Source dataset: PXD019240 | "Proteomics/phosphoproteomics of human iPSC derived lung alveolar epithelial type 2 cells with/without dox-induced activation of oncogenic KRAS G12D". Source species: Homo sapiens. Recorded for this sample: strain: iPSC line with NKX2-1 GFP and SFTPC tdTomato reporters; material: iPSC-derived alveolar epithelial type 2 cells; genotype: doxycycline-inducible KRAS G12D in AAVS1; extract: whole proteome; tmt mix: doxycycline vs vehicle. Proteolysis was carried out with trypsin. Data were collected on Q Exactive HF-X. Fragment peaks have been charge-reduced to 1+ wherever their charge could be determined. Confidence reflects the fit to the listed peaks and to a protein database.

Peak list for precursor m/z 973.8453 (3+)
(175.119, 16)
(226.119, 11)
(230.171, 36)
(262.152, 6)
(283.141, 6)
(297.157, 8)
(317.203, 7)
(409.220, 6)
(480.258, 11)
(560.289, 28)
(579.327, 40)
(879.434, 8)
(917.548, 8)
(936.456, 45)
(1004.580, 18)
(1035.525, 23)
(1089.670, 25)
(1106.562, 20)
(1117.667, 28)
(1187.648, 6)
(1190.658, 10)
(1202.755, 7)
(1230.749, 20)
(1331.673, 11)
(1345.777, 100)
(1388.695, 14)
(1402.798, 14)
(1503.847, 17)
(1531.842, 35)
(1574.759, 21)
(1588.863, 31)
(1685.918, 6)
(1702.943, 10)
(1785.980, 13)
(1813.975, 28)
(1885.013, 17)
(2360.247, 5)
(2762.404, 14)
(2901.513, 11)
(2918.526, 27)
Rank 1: (+229.16)-SQDK(+229.16)SLLDGEGPQAVGGQDVAFSR [99%]
Modified residues: a TMT 6/10/11-plex tag on the N-terminus and a TMT 6/10/11-plex tag on K4
Chemical formula: C119[13C]8H205N33[15N]2O43
Intensity explained: 90%
Backbone bonds with an ion: 20 of 23
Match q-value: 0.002
Organism: Homo sapiens
Observed mass: 2918.514 Da
Order not shown by the fragments: Q2-D3, G17-D19
Annotated peaks: 1345.777: b8+ | 936.456: y9+ | 579.327: y5+ | 230.171: intact tag | 1531.842: b10+ | 1588.863: b11+ | 560.289: b3+ | 1813.975: b13+ | 1117.667: b6+ | 1089.670: a6+ | 1035.525: y10+ | 1574.759: y16+ | 1230.749: b7+ | 1106.562: y11+ | 1004.580: b5+ | 1503.847: a10+ | 1885.013: b14+ | 175.119: y1+ | 1388.695: y14+ | 1402.798: b9+ | 1785.980: a13+ | 1331.673: y13+ | 480.258: y4+ | 226.119: internal PQ | 917.548: b4+ | 879.434: y8+ | 297.157: internal PQA | 1202.755: a7+ | 317.203: b1+ | 262.152: y2+ | 1685.918: b12+ | 409.220: y3+ | 283.141: internal GPQ | 2360.247: y21+